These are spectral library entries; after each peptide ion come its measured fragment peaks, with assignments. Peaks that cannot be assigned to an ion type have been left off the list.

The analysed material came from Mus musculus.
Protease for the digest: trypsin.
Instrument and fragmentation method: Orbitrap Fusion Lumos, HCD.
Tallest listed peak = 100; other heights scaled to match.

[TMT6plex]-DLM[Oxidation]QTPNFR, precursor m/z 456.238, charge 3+
> 120.081 5 = F immonium
> 158.092 5 = y1-NH3
> 175.119 15 = y1
> 184.108 6 = internal PN-CO
> 212.103 16 = internal PN
> 230.170 7 = intact tag
> 234.124 5 = internal NF-CO
> 262.119 2 = internal NF
> 267.145 5 = y4²⁺
> 305.161 6 = y2-NH3
> 322.188 7 = y2
> 345.197 71 = b1
> 359.172 5 = internal PNF
> 419.204 8 = y3-NH3
> 430.287 26 = a2
> 436.231 13 = y3
> 458.281 100 = b2
> 516.257 13 = y4-NH3
> 533.283 85 = y4
> 541.318 24 = b3-CH4SO
> 605.317 26 = b3
> 634.331 8 = y5
> 669.377 7 = b4-CH4SO
> 705.380 3 = a4
> 733.375 4 = b4
> 744.378 3 = y6-H2O
> 745.363 5 = y6-NH3
> 762.389 5 = y6
Match confidence: 0.99

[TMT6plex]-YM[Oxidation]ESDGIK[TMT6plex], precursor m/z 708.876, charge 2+
> 230.170 24 = intact tag
> 365.239 25 = a1
> 376.276 12 = y1
> 393.234 9 = b1
> 476.271 3 = b2-CH4SO
> 489.360 2 = y2
> 540.270 1 = b2
> 546.382 27 = y3
> 605.314 5 = b3-CH4SO
> 661.409 4 = y4
> 669.313 1 = b3
> 676.878 100 = p-CH4SO²⁺
> 692.346 2 = b4-CH4SO
> 748.441 7 = y5
> 807.373 20 = b5-CH4SO
> 859.473 4 = y6-H2O
> 864.394 7 = b6-CH4SO
> 871.371 3 = b5
> 877.483 4 = y6
> 928.393 1 = b6
> 960.520 11 = y7-CH4SO
> 977.478 6 = b7-CH4SO
> 1041.476 1 = b7
Match confidence: 0.99

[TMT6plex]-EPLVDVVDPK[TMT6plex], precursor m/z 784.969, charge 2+
> 183.149 4 = internal PL-CO
> 211.144 5 = internal PL
> 215.102 1 = internal VD
> 230.170 28 = intact tag
> 310.213 1 = internal PLV
> 314.171 1 = internal VDV
> 331.218 15 = a1
> 359.213 26 = b1
> 376.276 13 = y1
> 425.240 8 = internal PLVD
> 456.266 5 = b2
> 473.329 100 = y2
> 524.308 3 = internal PLVDV
> 541.355 5 = a3
> 569.350 9 = b3
> 588.356 6 = y3
> 623.376 1 = internal PLVDVV
> 640.423 3 = a4
> 668.418 6 = b4
> 687.424 2 = y4
> 854.518 1 = a6
> 882.513 7 = b6
> 901.519 4 = y6
> 981.582 5 = b7
> 1000.587 2 = y7
> 1078.599 1 = b8-H2O
> 1096.608 27 = b8
> 1210.724 5 = y9
Match confidence: 0.99

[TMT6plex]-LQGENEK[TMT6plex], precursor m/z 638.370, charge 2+
> 230.170 100 = intact tag
> 315.260 26 = a1
> 343.254 35 = b1
> 376.276 41 = y1
> 443.317 5 = a2
> 471.313 18 = b2
> 505.318 10 = y2
> 528.335 5 = b3
> 602.334 5 = y3-NH3
> 619.362 19 = y3
> 629.363 3 = p-H2O²⁺
> 629.382 3 = a4
> 629.856 18 = p-NH3²⁺
> 657.377 17 = b4
> 748.403 6 = y4
> 754.394 3 = b5-NH3
> 771.420 10 = b5
> 805.425 35 = y5
> 872.467 5 = a6
> 900.462 17 = b6
> 915.471 8 = y6-H2O
> 916.458 15 = y6-NH3
> 933.483 32 = y6
Match confidence: 0.99

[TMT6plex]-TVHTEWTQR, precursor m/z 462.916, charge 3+
> 158.092 4 = y1-NH3
> 159.092 13 = W immonium
> 175.119 20 = y1
> 203.103 6 = internal TE-CO
> 230.114 6 = internal TQ
> 230.170 9 = intact tag
> 231.097 3 = internal TE
> 270.124 3 = internal WT-H2O
> 284.176 19 = b3²⁺
> 286.151 9 = y2-NH3
> 288.134 3 = internal WT
> 303.178 6 = y2
> 303.223 9 = a1
> 325.695 16 = b4-H2O²⁺
> 331.218 56 = b1
> 334.700 10 = b4²⁺
> 387.199 6 = y3-NH3
> 390.217 6 = b5-H2O²⁺
> 399.222 3 = b5²⁺
> 402.292 25 = a2
> 404.225 20 = y3
> 412.276 10 = b2-H2O
> 430.287 100 = b2
> 456.913 7 = p-H2O³⁺
> 470.225 5 = y7-H2O²⁺
> 539.351 9 = a3
> 567.345 13 = b3
> 572.294 3 = y4-H2O
> 573.278 5 = y4-NH3
> 590.305 43 = y4
> 650.383 2 = b4-H2O
> 701.337 9 = y5-H2O
> 719.347 26 = y5
> 797.435 2 = b5
> 802.384 4 = y6-H2O
> 820.394 26 = y6
> 939.443 3 = y7-H2O
> 957.454 2 = y7
Match confidence: 0.99

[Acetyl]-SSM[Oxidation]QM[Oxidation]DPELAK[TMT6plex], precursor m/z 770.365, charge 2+
> 230.170 29 = intact tag
> 346.107 10 = b3-H2O
> 363.134 8 = internal SM[Oxidation]Q
> 376.276 39 = y1
> 391.128 7 = internal QM[Oxidation]D
> 447.313 40 = y2
> 474.165 5 = b4-H2O
> 560.397 28 = y3
> 671.429 4 = y4-H2O
> 689.440 11 = y4
> 768.480 5 = y5-H2O
> 786.492 100 = y5
> 901.520 19 = y6
> 984.556 8 = y7-CH4SO
Match confidence: 0.99